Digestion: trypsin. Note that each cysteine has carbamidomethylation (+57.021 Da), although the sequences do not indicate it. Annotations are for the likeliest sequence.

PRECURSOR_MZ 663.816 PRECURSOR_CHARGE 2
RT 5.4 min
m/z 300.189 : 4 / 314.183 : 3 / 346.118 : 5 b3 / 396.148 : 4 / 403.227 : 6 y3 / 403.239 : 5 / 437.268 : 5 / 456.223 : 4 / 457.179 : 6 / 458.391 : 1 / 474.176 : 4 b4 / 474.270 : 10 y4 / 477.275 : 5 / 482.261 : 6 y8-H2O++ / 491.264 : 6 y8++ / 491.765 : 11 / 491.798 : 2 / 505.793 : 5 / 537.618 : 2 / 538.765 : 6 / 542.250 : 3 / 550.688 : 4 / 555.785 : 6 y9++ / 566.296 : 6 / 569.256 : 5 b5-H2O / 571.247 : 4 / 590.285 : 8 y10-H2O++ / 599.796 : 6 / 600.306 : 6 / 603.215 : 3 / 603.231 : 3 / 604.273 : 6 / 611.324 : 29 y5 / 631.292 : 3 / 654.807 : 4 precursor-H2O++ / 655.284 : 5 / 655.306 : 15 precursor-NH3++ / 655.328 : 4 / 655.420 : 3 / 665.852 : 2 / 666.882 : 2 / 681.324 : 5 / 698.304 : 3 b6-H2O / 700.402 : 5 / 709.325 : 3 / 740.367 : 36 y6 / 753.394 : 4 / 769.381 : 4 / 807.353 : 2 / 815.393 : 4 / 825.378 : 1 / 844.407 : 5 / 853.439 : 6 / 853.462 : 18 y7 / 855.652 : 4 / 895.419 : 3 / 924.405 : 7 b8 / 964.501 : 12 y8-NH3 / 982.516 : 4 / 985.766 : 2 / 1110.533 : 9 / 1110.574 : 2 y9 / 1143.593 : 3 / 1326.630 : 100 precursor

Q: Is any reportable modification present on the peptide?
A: No, none.

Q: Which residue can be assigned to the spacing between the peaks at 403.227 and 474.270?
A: The residue mass of alanine (A) is 71.037, which matches the gap of 71.043.

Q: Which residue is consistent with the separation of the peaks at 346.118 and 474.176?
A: A difference of 128.058 is observed; it matches glutamine (Q), residue mass 128.059.

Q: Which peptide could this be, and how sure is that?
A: ESEQLEHAIDR
Match probability: 99%

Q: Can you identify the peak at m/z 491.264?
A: Peak at m/z 491.264, assigned y8++: the last 8 residues (QLEHAIDR), charge 2+.

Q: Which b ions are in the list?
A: b3, b4 and b8.

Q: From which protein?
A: Predicted gene 45194 (Gm45194, A0A140LI45), residues 106 to 116.